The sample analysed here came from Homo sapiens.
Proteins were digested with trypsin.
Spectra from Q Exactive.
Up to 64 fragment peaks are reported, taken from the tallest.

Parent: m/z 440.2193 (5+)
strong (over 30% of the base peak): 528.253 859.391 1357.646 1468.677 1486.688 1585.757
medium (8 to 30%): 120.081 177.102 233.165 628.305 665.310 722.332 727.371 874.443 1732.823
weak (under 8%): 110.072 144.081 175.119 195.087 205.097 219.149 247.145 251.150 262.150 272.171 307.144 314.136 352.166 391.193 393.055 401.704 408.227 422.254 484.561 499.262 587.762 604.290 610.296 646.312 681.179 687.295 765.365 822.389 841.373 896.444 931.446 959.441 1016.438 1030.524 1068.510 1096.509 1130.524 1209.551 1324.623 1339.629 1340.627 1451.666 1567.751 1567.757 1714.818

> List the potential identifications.
GFFLFVEGGRIDHGHHESR, secure

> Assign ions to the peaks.
y13 at 1486.688 | y14 at 1585.757 | y7 at 859.391 | y12 at 1357.646 | y13-H2O at 1468.677 | y4 at 528.253 | y15 at 1732.823 | immonium F at 120.081 | y6 at 722.332 | y5 at 665.310 | a2 at 177.102 | y12-NH3 at 1340.627 | y2 at 262.150 | internal-FV-CO at 219.149 | y3 at 391.193 | b3 at 352.166 | y14-H2O at 1567.751 | y15-H2O at 1714.818 | b2 at 205.097 | y7-H2O at 841.373 | immonium H at 110.072 | y12-H2O at 1339.629 | internal-FV at 247.145 | y1 at 175.119 | internal-HG at 195.087 | internal-FFL at 408.227

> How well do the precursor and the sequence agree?
By calculation the m/z is 440.2195, which means an error of -0.5 ppm.